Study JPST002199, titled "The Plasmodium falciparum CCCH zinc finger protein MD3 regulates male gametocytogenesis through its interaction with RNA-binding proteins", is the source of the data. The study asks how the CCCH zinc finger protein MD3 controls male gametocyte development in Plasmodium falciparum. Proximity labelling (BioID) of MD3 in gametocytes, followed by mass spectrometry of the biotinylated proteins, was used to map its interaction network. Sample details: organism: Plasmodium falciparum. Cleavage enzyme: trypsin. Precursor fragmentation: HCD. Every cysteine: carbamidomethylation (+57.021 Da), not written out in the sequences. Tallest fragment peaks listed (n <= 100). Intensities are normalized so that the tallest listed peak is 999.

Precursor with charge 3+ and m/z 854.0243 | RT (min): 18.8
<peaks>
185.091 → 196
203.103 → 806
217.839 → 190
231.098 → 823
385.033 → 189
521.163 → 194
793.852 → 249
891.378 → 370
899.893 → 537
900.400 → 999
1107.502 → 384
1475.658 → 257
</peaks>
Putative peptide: TEENNSSPDNNNHNENNNDFIK [toss-up]
Identified fragments: 1107.502 is y9, 793.852 is y13++, 899.893 is y15++, 231.098 is b2, 891.378 is y15-NH3++, 203.103 is a2, 185.091 is int SP, 900.400 is y15++ M+1